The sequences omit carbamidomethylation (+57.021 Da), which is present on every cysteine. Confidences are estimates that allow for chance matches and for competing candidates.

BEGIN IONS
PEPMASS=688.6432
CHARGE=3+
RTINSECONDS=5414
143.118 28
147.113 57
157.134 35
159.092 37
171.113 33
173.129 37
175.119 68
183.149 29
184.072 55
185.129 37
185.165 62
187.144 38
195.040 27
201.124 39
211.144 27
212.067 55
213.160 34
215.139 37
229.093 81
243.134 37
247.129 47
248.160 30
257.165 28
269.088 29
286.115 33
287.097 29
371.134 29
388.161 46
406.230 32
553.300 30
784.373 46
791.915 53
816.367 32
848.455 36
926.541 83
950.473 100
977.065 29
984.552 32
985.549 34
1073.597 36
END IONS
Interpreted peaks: 147.113 = y1 +K | 248.160 = y2 +T | 406.230 = y4 +GT | 553.300 = y5 +F | 950.473 = y8 +PNW | 816.367 = y13++ | 229.093 = b2 +NN | 286.115 = b3 +G | 784.373 = y13-CH4SO++ | 212.067 = b2-NH3 | 269.088 = b3-NH3 | 388.161 = int. SYH | 159.092 = immonium W
Proposed peptide: NNGFFSYHM(ox)PNWFGTTK
Posterior probability: 99%
Mods: oxidation on M9 | Calculated monoisotopic mass: 2062.8996 Da | Intensity explained: 37% | Backbone bonds with an ion: 8 of 16 | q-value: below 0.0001

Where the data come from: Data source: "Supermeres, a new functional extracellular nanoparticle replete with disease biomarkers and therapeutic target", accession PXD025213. organism=Homo sapiens. For digestion, trypsin was used. Mass spectrometer: Q Exactive Plus. Fragmentation method: HCD.